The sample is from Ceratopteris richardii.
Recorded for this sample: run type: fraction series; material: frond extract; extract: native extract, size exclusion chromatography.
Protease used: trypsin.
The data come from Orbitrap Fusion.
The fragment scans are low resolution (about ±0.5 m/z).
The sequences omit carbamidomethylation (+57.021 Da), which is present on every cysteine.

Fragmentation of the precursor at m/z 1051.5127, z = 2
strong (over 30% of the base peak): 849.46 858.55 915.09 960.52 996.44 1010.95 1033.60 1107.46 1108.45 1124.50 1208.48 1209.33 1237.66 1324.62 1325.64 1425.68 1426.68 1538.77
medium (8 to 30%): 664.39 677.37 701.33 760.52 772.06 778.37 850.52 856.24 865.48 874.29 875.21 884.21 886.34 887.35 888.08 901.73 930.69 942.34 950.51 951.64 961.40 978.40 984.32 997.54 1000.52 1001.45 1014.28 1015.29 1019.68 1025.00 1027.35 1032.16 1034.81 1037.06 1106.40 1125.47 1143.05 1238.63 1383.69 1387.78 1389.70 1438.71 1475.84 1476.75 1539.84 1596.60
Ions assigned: 1324.62 -> y12; 1124.50 -> y10; 1425.68 -> y13; 996.44 -> y9; 1426.68 -> y13 iso1; 849.46 -> y8; 1538.77 -> y14; 1237.66 -> y11; 1325.64 -> y12 iso1; 960.52 -> b9-H2O; 1125.47 -> y10 iso1; 664.39 -> y6; 1238.63 -> y11 iso1; 930.69 -> y17 2+; 865.48 -> b8; 950.51 -> a9; 961.40 -> b9-H2O iso1; 997.54 -> y9 iso1; 677.37 -> b6; 1539.84 -> y14 iso1; 778.37 -> b7; 850.52 -> y8 iso1; 978.40 -> y9-H2O or b9; 1438.71 -> b13
Sequence: ELYSALTSIQM(+15.99)GQSADIMK
How sure: high, 99%
Mods: oxidation on M11
Precursor mass error: +1.8 ppm
Cleavages seen: 9 of 18
Taxon: Ceratopteris richardii